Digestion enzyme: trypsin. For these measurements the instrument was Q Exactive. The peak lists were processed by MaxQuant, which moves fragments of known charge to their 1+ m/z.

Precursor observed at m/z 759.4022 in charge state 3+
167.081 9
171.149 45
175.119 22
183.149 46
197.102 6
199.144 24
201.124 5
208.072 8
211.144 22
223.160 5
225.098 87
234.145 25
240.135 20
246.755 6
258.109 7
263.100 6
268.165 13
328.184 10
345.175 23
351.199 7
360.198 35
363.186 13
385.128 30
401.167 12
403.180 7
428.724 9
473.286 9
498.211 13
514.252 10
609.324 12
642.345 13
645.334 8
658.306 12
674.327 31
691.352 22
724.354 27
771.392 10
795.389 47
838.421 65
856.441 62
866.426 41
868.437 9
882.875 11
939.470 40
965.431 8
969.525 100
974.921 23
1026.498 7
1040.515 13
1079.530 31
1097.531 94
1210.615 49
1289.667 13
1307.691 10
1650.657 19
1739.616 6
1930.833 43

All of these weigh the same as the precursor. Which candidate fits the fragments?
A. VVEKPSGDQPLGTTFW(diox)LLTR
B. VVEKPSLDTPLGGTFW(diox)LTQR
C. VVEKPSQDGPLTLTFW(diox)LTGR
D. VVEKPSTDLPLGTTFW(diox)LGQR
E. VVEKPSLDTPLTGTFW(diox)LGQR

Candidate D.

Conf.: 90%
Fragment ions:
  969.525 b9
  1097.531 y9
  838.421 y6
  856.441 b8
  1210.615 y10
  183.149 LP-CO internal
  171.149 a2
  939.470 y7
  360.198 y3
  674.327 y5-NH3
  1079.530 y9-H2O
  199.144 b2
  691.352 y5
  211.144 LP internal
  175.119 y1
  268.165 b5-H2O 2+
  1289.667 y11-H2O
  1040.515 y8
  401.167 PSTD internal
  514.252 PSTDL internal
  328.184 b3
  473.286 y4
  428.724 b8 2+
  645.334 y11-H2O 2+